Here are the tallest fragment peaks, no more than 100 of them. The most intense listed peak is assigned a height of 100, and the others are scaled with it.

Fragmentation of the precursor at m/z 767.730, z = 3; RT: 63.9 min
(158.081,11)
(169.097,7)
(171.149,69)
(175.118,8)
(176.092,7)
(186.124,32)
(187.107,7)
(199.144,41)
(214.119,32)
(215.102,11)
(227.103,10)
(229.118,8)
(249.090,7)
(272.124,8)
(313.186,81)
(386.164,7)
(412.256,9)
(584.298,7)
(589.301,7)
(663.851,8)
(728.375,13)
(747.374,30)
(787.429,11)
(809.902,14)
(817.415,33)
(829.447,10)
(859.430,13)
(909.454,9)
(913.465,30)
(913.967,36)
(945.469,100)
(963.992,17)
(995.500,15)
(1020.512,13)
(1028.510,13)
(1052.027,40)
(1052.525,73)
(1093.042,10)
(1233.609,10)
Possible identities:
1) VVNVGDVVEVM(+15.99)VLDIDEERR (fairly high)
Mods: oxidation on M11
Elemental formula: C97H165N27O35S
Calculated monoisotopic mass: 2300.1682 Da
Backbone bonds with an ion: 8 of 19
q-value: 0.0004
Neutral mass: 2300.168 Da
Order not fixed by the main ion series: G5-D6, V8-D14, I15-D16, E17-R19
Labelled peaks: 945.47 is y16++, 313.19 is b3, 1052.53 is y18++ iso1, 171.15 is a2, 199.14 is b2, 1052.03 is y18++, 913.97 is y16-CH4SO++ iso1, 817.42 is y6, 214.12 is int VN, 186.12 is int VN-CO, 913.47 is y16-CH4SO++, 809.90 is y13++, 859.43 is y14++, 1028.51 is y8-NH3, 215.10 is int DV, 1093.04 is y19-NH3++, 412.26 is b4, 272.12 is int VGD, 229.12 is int VE, 175.12 is y1, 589.30 is y4, 584.30 is b6, 187.11 is int DV-CO, 386.16 is int NVGD

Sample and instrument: The sample: method: data-dependent acquisition. Peptides were produced with trypsin as the protease. Fragmentation method: HCD.